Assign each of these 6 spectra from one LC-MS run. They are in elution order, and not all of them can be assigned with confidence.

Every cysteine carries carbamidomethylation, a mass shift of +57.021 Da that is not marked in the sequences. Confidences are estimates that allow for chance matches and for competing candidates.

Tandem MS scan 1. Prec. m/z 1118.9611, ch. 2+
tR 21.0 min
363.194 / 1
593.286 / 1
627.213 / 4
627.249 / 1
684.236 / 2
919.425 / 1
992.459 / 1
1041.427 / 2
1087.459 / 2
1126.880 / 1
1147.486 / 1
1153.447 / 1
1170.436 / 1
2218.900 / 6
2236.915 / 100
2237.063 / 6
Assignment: TGGPAY(ph)GPSSDVSTASETESEK, tentative
Annotated peaks:
m/z 363.194: y3
m/z 593.286: y5
m/z 627.213: b6
m/z 684.236: b7
m/z 2236.915: precursor

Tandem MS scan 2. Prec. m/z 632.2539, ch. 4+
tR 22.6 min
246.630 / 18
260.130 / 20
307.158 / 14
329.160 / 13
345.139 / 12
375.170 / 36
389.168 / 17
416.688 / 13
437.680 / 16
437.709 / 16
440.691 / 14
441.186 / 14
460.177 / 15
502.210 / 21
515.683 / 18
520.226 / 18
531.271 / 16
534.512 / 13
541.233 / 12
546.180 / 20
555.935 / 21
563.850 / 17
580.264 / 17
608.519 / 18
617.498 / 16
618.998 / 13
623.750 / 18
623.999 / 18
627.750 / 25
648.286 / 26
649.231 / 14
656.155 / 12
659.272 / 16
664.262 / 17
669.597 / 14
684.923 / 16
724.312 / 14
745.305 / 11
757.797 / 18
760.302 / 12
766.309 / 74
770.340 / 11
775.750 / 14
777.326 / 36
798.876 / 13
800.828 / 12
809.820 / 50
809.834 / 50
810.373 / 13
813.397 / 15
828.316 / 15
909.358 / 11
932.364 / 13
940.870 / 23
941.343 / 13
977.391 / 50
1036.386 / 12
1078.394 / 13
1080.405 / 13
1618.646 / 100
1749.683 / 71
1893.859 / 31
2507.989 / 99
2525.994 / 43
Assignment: AHHSSQEMSSEY(ph)REYADSFGK, tentative; or AHHSSQEMSSEYREY(ph)ADSFGK, speculative
Annotated peaks (top candidate):
m/z 345.139: int SQE
m/z 389.168: b7++
m/z 502.210: b5-H2O
m/z 520.226: b5
m/z 627.750: precursor-H2O++++
m/z 648.286: b6
m/z 669.597: y16+++
m/z 757.797: y12-NH3++
m/z 760.302: b7-NH3
m/z 766.309: y12++
m/z 770.340: y7-NH3
m/z 777.326: b7
m/z 800.828: y13-H2O++
m/z 809.820: y13++
m/z 977.391: b9-H2O
m/z 1036.386: b17-NH3++
m/z 1618.646: y13
m/z 1749.683: y14
m/z 2525.994: precursor

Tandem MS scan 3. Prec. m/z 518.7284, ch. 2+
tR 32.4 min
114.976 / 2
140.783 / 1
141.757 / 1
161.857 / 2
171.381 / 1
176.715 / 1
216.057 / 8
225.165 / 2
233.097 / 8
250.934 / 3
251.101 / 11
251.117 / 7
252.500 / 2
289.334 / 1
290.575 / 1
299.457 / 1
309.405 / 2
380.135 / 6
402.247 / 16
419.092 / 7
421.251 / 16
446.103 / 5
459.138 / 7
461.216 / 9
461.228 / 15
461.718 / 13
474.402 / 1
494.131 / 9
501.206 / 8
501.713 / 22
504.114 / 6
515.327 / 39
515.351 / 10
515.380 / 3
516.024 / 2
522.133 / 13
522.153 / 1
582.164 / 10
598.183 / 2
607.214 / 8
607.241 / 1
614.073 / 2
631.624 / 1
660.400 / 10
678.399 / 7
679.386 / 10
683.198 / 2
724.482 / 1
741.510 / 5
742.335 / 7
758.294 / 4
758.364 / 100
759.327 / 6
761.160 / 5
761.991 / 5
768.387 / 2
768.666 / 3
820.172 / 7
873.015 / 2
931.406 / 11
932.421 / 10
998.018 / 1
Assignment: DYY(ph)INIR, good
Calculated mass: 1035.4427 Da
Intensity explained: 42%
Annotated peaks:
m/z 251.101: a2
m/z 402.247: y3
m/z 461.216: y6++
m/z 494.131: a3
m/z 504.114: b3-H2O
m/z 515.327: y4
m/z 522.133: b3
m/z 758.364: y5

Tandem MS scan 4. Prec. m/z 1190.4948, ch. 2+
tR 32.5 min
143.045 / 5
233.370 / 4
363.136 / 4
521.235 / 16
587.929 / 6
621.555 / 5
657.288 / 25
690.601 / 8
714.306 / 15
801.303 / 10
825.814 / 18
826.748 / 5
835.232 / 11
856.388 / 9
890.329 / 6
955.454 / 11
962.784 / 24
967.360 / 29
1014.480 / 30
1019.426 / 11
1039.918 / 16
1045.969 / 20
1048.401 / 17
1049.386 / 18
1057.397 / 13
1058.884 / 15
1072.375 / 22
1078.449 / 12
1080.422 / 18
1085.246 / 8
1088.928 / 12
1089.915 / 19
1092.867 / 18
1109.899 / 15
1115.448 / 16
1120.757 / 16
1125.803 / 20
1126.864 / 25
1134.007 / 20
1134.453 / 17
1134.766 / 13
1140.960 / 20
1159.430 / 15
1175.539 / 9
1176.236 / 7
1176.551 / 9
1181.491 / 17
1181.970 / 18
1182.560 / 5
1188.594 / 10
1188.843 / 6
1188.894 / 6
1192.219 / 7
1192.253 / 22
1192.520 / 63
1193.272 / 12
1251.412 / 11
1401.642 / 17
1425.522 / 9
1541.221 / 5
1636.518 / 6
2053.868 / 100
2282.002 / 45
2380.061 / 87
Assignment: GNLY(ph)SFGCPEYGQLGHNSDGK, good
Calculated mass: 2378.9627 Da
Intensity explained: 18%
Annotated peaks:
m/z 657.288: y6
m/z 714.306: y7
m/z 801.303: b7-H2O
m/z 955.454: y9
m/z 1039.918: y18-NH3++
m/z 1048.401: y18++
m/z 1080.422: b19-NH3++
m/z 1088.928: b19++
m/z 1175.539: y11
m/z 1176.551: y11 13C
m/z 1181.491: precursor-H2O++
m/z 1181.970: precursor-NH3++
m/z 1401.642: y13
m/z 1425.522: b12

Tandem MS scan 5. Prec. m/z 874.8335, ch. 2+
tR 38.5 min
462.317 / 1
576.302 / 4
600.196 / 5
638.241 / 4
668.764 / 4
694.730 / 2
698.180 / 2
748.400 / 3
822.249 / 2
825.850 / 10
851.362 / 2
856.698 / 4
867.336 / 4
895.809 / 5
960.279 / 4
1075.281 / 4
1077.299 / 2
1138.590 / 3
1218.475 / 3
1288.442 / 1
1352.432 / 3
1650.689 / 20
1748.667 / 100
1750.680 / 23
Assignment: RMY(ph)S(ph)FDDVLEEGK, good
Calculated mass: 1747.6566 Da
Intensity explained: 60%
Annotated peaks:
m/z 600.196: b4-H3PO4
m/z 698.180: b4
m/z 825.850: precursor-H3PO4++
m/z 960.279: b6
m/z 1075.281: b7
m/z 1218.475: y10
m/z 1748.667: precursor

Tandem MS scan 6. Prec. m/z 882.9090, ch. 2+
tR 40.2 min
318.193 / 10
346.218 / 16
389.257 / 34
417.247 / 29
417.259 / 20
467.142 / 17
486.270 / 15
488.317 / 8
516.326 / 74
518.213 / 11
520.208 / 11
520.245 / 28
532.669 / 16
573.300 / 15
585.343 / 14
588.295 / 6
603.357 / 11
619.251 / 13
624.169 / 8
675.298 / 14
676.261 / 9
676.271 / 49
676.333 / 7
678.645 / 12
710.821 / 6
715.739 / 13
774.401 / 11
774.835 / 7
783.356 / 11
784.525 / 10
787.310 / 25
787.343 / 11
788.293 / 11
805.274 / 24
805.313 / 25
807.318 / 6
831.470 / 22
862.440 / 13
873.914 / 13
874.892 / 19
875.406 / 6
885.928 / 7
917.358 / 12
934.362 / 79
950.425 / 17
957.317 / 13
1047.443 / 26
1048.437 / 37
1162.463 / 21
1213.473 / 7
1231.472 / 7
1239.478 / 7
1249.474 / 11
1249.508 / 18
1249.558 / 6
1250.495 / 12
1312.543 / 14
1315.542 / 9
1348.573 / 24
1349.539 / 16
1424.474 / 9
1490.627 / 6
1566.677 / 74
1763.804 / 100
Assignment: VVFAVSDLEEGTY(ph)QK, firm
Calculated mass: 1763.8019 Da
Intensity explained: 49%
Annotated peaks:
m/z 346.218: b3
m/z 389.257: a4
m/z 417.247: b4
m/z 516.326: b5
m/z 585.343: b6-H2O
m/z 603.357: b6
m/z 619.251: y4
m/z 676.271: y5
m/z 774.835: y13-H2O++
m/z 787.310: y6-H2O
m/z 788.293: y6-NH3
m/z 805.313: y6
m/z 831.470: b8
m/z 873.914: precursor-H2O++
m/z 934.362: y7
m/z 1047.443: y8
m/z 1162.463: y9
m/z 1231.472: y10-H2O
m/z 1249.508: y10
m/z 1348.573: y11
m/z 1490.627: b13
m/z 1566.677: y13

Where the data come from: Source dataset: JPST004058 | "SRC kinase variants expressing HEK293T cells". Species of origin: Homo sapiens. Sample details: strain: HEK293T; material: cell lysate; extract: TiO2 phosphopeptide enrichment. The digestion used trypsin.